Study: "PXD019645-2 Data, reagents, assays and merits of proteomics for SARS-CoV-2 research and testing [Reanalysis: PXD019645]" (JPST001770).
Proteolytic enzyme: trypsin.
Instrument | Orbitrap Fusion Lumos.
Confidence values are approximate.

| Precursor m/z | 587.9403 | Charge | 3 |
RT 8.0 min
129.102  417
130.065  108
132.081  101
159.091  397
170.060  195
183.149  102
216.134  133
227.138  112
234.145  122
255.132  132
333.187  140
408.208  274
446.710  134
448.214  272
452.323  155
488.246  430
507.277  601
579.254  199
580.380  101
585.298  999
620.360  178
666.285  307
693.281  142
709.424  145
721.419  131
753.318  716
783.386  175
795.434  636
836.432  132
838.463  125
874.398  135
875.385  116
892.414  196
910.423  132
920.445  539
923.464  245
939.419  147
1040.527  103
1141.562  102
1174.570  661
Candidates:
- QSIHDEISVSSMDASR 90%
Modifications: none | Monoisotopic mass: 1760.7999 Da | Share of listed intensity explained: 23% | Backbone bonds with an ion: 7 of 15 | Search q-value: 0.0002 | Precursor neutral mass: 1760.799 Da
Fragment annotation: y3 333.187, b8-H2O++ 446.710, y4 448.214, y5 579.254, y6 666.285, b6-NH3 693.281, y7 753.318, b8-H2O 892.414, b8 910.423, y9 939.419
Likely co-fragmented peptide: KPLIQEESDTIVSSSK (3+), giving y2 234.145, y4 408.208, b4 452.323, y5 507.277, b5 580.380, y6 620.360, b6 709.424, y8 836.432, b7 838.463, y9 923.464, b9 1040.527